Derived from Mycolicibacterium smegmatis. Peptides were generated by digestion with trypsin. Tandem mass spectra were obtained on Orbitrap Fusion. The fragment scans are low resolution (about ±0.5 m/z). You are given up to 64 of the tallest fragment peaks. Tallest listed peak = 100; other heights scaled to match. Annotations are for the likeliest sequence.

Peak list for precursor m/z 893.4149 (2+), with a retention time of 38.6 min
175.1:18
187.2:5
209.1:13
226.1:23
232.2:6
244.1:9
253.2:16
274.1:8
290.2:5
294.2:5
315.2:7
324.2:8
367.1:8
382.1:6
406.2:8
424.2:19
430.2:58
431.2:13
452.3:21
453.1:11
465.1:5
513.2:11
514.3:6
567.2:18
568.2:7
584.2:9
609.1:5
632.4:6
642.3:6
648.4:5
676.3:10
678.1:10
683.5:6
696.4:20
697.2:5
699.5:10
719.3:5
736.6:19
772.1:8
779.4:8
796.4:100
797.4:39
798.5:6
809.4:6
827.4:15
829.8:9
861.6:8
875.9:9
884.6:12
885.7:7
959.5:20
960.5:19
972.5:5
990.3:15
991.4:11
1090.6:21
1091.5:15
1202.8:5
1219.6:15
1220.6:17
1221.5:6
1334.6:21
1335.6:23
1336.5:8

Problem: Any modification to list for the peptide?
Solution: The answer is no.

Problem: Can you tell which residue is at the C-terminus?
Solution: Arginine, symbol R.

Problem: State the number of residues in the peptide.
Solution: It contains 17 residues.

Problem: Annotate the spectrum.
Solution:
| m/z | ion |
|---|---|
| 175.1 | y1 |
| 226.1 | b3-H2O |
| 244.1 | b3 |
| 274.1 | y2 |
| 315.2 | b4 |
| 424.2 | a5 |
| 430.2 | y4 |
| 431.2 | y4+i |
| 452.3 | b5 |
| 567.2 | b6 |
| 568.2 | b6+i |
| 642.3 | y6 |
| 696.4 | b7 |
| 697.2 | b7+i |
| 699.5 | y7 |
| 736.6 | y13^2 |
| 772.1 | y14^2 |
| 779.4 | y8-NH3 |
| 796.4 | y8 |
| 797.4 | y8+i |
| 809.4 | b8-H2O |
| 827.4 | b8 |
| 884.6 | parent-H2O^2 |
| 959.5 | y9 |
| 972.5 | b9-H2O |
| 990.3 | b9 |
| 991.4 | b9+i |
| 1090.6 | y10 |
| 1091.5 | y10+i |
| 1219.6 | y11 |
| 1334.6 | y12 |

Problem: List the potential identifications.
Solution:
1. GSVAHDEMYPGPDGVVR	0.99

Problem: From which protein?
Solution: Chorismate synthase (aroC, A0QWQ9), residues 273 to 289.

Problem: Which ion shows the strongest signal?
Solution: That peak, m/z 796.4, is y8: the last 8 residues (PGPDGVVR), charge 1+.

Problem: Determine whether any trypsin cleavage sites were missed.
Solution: No missed cleavages.

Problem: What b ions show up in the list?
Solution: b3, b4, b5, b6, b7, b8 and b9.